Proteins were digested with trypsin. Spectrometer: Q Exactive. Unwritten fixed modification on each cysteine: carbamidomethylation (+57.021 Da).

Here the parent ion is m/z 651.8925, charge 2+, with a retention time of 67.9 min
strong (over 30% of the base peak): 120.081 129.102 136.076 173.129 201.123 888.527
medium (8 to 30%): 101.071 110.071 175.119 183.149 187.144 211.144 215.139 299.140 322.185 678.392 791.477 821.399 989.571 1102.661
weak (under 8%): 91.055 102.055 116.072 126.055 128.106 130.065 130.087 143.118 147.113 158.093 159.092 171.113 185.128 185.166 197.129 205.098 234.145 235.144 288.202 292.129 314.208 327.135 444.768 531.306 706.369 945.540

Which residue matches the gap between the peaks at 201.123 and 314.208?
Here the gap is 113.085, a match for leucine or isoleucine (L/I) with its residue mass of 113.084.

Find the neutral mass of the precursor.
The value is 1301.770 Da, the product of (m/z − 1.00728) and 2.

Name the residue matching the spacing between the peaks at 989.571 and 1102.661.
The observed gap, 113.090, agrees with the residue mass of leucine or isoleucine (L/I), 113.084.

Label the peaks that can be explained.
imm Q 101.07 | imm Y 136.08 | y1-NH3 158.09 | a2 173.13 | y1 175.12 | PI-CO internal 183.15 | IT-CO internal 187.14 | IT-H2O internal 197.13 | b2 201.12 | PI internal 211.14 | IT internal 215.14 | y2 288.20 | YQ internal 292.13 | b3 314.21 | y7 2+ 444.77 | y5 678.39 | y6 791.48 | y7 888.53 | y8 989.57 | y9 1102.66

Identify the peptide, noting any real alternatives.
TVITPIYQVIR
Assignment confidence: 0.99

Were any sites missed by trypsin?
None.